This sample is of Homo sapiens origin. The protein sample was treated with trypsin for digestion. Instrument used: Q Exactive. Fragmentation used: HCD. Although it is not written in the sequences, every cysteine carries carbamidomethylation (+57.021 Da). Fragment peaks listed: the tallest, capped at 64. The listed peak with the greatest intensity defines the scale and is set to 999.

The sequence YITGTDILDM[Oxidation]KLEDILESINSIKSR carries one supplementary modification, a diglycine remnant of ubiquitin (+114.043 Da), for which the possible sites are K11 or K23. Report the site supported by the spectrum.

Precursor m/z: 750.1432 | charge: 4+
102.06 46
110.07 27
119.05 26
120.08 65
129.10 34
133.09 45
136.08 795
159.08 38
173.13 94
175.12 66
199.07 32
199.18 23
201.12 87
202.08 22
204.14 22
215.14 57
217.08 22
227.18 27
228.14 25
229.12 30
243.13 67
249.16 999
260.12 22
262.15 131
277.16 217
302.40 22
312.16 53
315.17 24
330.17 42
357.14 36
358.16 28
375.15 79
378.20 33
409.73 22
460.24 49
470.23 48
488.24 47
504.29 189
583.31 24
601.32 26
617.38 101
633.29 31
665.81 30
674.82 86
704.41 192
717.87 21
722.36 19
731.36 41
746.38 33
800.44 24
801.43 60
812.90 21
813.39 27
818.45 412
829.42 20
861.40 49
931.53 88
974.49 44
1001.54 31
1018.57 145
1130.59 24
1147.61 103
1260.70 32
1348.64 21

ion(s): y3+ at 504.29, y6+ at 818.45 and y8+ at 1018.57 | fits: K23 | does not fit: K11. Position of the modification: K23. Written out: YITGTDILDM[Oxidation]KLEDILESINSIK[GG]SR.

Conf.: high
Peaks accounted for: 175.12 is y1+ +R | 262.15 is y2+ +S | 504.29 is y3+ +K[GG] | 617.38 is y4+ +I | 704.41 is y5+ +S | 818.45 is y6+ +N | 409.73 is y6++ | 931.53 is y7+ +I | 1018.57 is y8+ +S | 1147.61 is y9+ +E | 1260.70 is y10+ +L | 277.16 is b2+ +YI | 378.20 is b3+ +T | 812.90 is b14++ | 800.44 is y6-H2O+ | 801.43 is y6-NH3+ | 1001.54 is y8-NH3+ | 1130.59 is y9-NH3+ | 633.29 is b6-H2O+ | 746.38 is b7-H2O+ | 974.49 is b9-H2O+ | 249.16 is a2+ | 159.08 is internal-TG | 173.13 is internal-SI-CO | 199.07 is internal-TD-H2O | 199.18 is internal-IL-CO | 201.12 is internal-SI | 202.08 is internal-NS | 215.14 is internal-IT | 217.08 is internal-TD | 227.18 is internal-IL | 228.14 is internal-IN | 229.12 is internal-DI | 243.13 is internal-LE | 260.12 is internal-TGT | 312.16 is internal-TDI-H2O | 315.17 is internal-SIN | 330.17 is internal-TDI | 358.16 is internal-LED | 375.15 is internal-TGTD | 102.06 is imm. E | 136.08 is imm. Y | 813.39 is b14++ M+1